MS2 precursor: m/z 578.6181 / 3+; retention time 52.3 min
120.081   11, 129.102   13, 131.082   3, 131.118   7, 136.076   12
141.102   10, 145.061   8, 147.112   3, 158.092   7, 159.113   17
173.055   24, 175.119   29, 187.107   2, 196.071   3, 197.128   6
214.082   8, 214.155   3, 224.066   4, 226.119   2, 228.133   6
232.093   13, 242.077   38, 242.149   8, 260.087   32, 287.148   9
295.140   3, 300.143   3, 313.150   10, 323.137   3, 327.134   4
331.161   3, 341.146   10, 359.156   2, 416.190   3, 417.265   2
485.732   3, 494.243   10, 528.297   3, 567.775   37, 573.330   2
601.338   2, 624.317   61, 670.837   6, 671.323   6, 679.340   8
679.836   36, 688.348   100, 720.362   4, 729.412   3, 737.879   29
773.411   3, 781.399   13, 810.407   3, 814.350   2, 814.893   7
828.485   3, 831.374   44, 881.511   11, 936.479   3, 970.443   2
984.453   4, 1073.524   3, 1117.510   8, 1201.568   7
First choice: DGSVQLFRPNMNAER
Confidence in the match: 99%
Modified residues: none; Formula: C72H116N24O24S; Monoisotopic mass: 1732.8315 Da; Precursor error: +0.6 ppm; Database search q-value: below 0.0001; Protein: Branched-chain-amino-acid aminotransferase (IGS65_002285, A0AAX1K3V3); Species: Streptococcus mutans; Observed mass: 1732.832 Da; Order taken from the database: D1-G2, P9-E14
Marked peaks: 175.119 y1 | 831.374 y7 | 416.190 y7²⁺ | 494.243 y8²⁺ | 567.775 y9²⁺ | 624.317 y10²⁺ | 688.348 y11²⁺ | 737.879 y12²⁺ | 781.399 y13²⁺ | 173.055 b2 | 260.087 b3 | 359.156 b4 | 158.092 y1-NH3 | 814.350 y7-NH3 | 970.443 y8-NH3 | 485.732 y8-NH3²⁺ | 1117.510 y9-NH3 | 679.340 y11-H2O²⁺ | 679.836 y11-NH3²⁺ | 242.077 b3-H2O | 341.146 b4-H2O | 671.323 b12-H2O²⁺ | 145.061 a2 | 232.093 a3 | 331.161 a4 | 159.113 internal SV-CO | 187.107 internal SV | 214.155 internal QL-CO | 228.133 internal VQ | 242.149 internal QL | 120.081 Imm-F

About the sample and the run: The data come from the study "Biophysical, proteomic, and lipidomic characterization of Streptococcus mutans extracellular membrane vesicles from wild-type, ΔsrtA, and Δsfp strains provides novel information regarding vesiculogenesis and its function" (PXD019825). This one is from Streptococcus mutans serotype C. Experimental condition: material: cytoplasmic membrane; medium: Terleckyj defined medium; genotype: sfp deletion. Protease for the digest: trypsin. Which instrument? Q Exactive HF.